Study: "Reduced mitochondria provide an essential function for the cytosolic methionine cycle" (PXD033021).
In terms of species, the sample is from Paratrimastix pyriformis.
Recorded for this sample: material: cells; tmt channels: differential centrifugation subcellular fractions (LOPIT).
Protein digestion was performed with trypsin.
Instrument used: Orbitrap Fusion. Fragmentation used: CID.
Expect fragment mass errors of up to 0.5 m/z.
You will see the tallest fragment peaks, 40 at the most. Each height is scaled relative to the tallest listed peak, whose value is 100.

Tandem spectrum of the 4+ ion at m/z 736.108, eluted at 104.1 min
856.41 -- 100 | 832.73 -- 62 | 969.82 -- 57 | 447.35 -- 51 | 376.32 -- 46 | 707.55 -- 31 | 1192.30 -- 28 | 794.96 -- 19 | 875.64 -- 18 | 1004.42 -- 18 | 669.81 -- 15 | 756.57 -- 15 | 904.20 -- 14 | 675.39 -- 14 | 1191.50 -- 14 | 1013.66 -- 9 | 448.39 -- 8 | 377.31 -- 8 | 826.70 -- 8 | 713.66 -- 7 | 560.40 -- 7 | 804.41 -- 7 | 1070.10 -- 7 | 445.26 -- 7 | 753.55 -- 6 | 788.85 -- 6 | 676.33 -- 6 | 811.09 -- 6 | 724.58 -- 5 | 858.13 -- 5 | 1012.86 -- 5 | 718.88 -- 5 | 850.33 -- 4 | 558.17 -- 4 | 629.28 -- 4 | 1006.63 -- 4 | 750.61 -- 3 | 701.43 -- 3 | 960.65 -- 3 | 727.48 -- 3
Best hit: (tmt)-K(tmt)ADDEDEDEDEGMSLEDLAK(tmt)
Chance of being right: 99%
PTMs: a TMT 6/10/11-plex tag on the N-terminus, a TMT 6/10/11-plex tag on K1 and a TMT 6/10/11-plex tag on K20 | Bonds covered: 11 of 19 | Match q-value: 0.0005 | Source protein: Topoisomerase I C-terminal domain-containing protein (PAPYR_2205, A0ABQ8UPT7) | Organism: Paratrimastix pyriformis | Precursor neutral mass: 2940.403 Da | Stretches of unproven order: K1-E9
Peaks accounted for: [(376.32, "y1"), (377.31, "y1 isotope"), (447.35, "y2"), (448.39, "y2 isotope"), (560.40, "y3"), (675.39, "y4"), (676.33, "y4 isotope"), (718.88, "y11^2+"), (753.55, "b9^2+"), (756.57, "b3-NH3"), (804.41, "y5"), (811.09, "b10^2+"), (875.64, "b11^2+"), (904.20, "b12^2+"), (969.82, "b13^2+"), (1004.42, "y7"), (1012.86, "b14^2+"), (1191.50, "b17^2+")]